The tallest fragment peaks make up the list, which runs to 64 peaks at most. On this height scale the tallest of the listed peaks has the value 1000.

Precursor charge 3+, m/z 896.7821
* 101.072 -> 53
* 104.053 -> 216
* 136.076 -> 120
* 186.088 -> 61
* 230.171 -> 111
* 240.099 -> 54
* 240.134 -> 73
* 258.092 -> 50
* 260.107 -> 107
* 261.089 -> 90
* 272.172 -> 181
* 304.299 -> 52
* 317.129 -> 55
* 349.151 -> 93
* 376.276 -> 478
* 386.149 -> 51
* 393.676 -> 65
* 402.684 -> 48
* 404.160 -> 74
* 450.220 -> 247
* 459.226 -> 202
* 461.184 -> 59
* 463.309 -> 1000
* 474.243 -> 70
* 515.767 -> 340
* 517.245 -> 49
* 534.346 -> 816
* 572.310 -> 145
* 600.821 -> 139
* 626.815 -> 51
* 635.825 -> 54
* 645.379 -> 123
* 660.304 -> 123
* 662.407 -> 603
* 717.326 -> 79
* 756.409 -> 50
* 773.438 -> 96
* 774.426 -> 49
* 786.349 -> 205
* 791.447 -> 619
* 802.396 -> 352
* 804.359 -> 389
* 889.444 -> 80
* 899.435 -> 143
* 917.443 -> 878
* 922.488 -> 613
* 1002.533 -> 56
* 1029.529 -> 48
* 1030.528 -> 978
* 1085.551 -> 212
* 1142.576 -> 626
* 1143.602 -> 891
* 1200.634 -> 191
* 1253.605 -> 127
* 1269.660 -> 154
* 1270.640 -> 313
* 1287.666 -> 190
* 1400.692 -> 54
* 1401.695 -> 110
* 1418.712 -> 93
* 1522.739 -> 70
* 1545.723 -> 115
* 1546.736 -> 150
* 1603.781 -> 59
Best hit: (tmt)-DEGEGSLLLGSMQGYMEQASK(tmt)
Conf.: 0.99
Other candidates: -
Formula: C108[13C]8H188N26[15N]2O40S2; Calculated mass: 2687.3188 Da; Precursor error: +2.1 ppm; Backbone bonds with an ion: 18 of 20; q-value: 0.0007; Protein's organism: Rattus norvegicus; Observed mass: 2687.324 Da; Residues the ladder does not order: D1-E2, G3-E4
Interpreted peaks:
- y1, 376.276
- y2, 463.309
- y3, 534.346
- y4, 662.407
- y5, 791.447
- y6, 922.488
- y7, 1085.551
- y8, 1142.576
- y9, 1270.640
- y9^2, 635.825
- y12, 1545.723
- b2, 474.243
- b4, 660.304
- b5, 717.326
- b6, 804.359
- b7, 917.443
- b8, 1030.528
- b9, 1143.602
- b10, 1200.634
- b11, 1287.666
- b12, 1418.712
- b14, 1603.781
- y4-NH3, 645.379
- y5-H2O, 773.438
- y5-NH3, 774.426
- y9-NH3, 1253.605
- y9-H2O^2, 626.815
- b6-H2O, 786.349
- b7-H2O, 899.435
- b11-H2O, 1269.660
- b12-H2O, 1400.692
- a7, 889.444
- a8, 1002.533
- int. QG, 186.088
- int. MQ, 260.107
- int. ME, 261.089
- int. MQG, 317.129
- int. QGY, 349.151
- int. GSMQ, 404.160
- imm. Q, 101.072
- imm. M, 104.053
- imm. Y, 136.076
- tag ion, 230.171
- y12 M+1, 1546.736

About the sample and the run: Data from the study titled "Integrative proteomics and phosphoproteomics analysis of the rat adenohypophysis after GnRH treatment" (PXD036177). Species of origin: Rattus norvegicus. Sample details: material: adenohypophysis; multiplexed conditions: negative control and GnRH (gonadorelin) treated. The proteins underwent trypsin digestion. The mass spectrometer used was Q Exactive HF, with HCD as the fragmentation method.